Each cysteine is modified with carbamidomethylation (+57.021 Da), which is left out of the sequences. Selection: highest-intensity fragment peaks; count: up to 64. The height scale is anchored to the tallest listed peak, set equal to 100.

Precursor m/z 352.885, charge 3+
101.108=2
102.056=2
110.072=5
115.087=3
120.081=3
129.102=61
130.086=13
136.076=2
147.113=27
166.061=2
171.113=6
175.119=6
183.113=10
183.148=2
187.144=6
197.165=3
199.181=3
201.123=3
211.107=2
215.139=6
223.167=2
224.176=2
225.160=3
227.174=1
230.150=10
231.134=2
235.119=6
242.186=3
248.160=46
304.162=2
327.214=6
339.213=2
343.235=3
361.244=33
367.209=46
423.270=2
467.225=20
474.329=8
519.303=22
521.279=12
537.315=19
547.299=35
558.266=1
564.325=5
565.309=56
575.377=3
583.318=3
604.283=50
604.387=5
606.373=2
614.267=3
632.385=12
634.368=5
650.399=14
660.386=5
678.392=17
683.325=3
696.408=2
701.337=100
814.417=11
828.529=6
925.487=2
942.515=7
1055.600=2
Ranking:
* EVRPTLITK | near certain
Formula: C47H85N13O14; Intensity explained: 45%; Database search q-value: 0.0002; Protein match: Uncharacterized protein (ACA1_182020, L8HA38); Position in protein: 95-103; Taxon: Acanthamoeba castellanii; Neutral mass: 1055.633 Da
Labelled peaks:
101.108=2 = imm K
102.056=2 = a1
110.072=5 = ?
115.087=3 = ?
120.081=3 = ?
129.102=61 = y1-H2O
130.086=13 = y1-NH3
136.076=2 = ?
147.113=27 = y1
166.061=2 = ?
171.113=6 = ?
175.119=6 = ?
183.113=10 = ?
183.148=2 = ?
187.144=6 = ?
197.165=3 = ?
199.181=3 = ?
201.123=3 = a2
211.107=2 = b2-H2O
215.139=6 = ?
223.167=2 = ?
224.176=2 = ?
225.160=3 = ?
227.174=1 = ?
230.150=10 = y2-H2O
231.134=2 = y2-NH3
235.119=6 = ?
242.186=3 = ?
248.160=46 = y2
304.162=2 = ?
327.214=6 = ?
339.213=2 = ?
343.235=3 = y3-H2O
361.244=33 = y3
367.209=46 = b3-H2O
423.270=2 = ?
467.225=20 = ?
474.329=8 = y4
519.303=22 = ?
521.279=12 = ?
537.315=19 = ?
547.299=35 = ?
558.266=1 = ?
564.325=5 = ?
565.309=56 = b5-H2O
575.377=3 = y5
583.318=3 = b5
604.283=50 = ?
604.387=5 = ?
606.373=2 = ?
614.267=3 = ?
632.385=12 = ?
634.368=5 = ?
650.399=14 = ?
660.386=5 = ?
678.392=17 = b6-H2O
683.325=3 = ?
696.408=2 = b6
701.337=100 = ?
814.417=11 = ?
828.529=6 = y7
925.487=2 = ?
942.515=7 = ?
1055.600=2 = ?

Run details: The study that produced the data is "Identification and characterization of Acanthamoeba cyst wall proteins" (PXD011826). Sample: Acanthamoeba castellanii str. Neff. Sample conditions: strain: Neff; material: purified mature cyst walls. Protease for the digest: trypsin.